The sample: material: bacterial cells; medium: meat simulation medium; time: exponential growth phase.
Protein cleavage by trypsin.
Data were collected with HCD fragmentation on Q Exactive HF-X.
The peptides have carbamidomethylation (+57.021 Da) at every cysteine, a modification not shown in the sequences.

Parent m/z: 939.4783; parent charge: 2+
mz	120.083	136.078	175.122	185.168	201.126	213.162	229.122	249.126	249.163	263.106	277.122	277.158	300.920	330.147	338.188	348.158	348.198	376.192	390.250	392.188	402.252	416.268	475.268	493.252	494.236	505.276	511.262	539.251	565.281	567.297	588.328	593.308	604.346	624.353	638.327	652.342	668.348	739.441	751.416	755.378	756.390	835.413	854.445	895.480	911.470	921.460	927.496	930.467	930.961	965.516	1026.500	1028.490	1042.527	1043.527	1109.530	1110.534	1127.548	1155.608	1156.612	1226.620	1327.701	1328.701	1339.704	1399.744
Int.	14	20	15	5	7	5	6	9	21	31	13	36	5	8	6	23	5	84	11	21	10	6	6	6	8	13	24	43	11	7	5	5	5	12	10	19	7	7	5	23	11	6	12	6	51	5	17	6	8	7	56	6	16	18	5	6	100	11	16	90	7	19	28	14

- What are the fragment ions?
  175.122 y1 +R, 338.188 y2 +Y, 567.297 y4 +TQ, 668.348 y5 +T, 755.378 y6 +S, 854.445 y7 +V, 911.470 y8 +G, 1026.500 y9 +N(deam), 1127.548 y10 +T, 1226.620 y11 +V, 1339.704 y12 +I, 263.106 b2 +FD, 376.192 b3 +L, 652.342 b5 +YI, 751.416 b6 +V, 1109.530 y10-H2O, 348.198 a3, 624.353 a5, 930.467 parent-H2O^2, 930.961 parent-NH3^2, 185.168 int IV-CO, 201.126 int VT, 213.162 int IV, 229.122 int DL, 249.163 int LY-CO, 277.158 int LY, 392.188 int DLY, 505.276 int DLYI, 120.083 immonium F, 136.078 immonium Y, 1110.534 y10-H2O M+1

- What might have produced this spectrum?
  FDLYIVTN(deam)GVSTTQYR 99%

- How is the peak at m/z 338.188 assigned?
  m/z 338.188, ion y2, the last 2 residues (YR), charge 1+.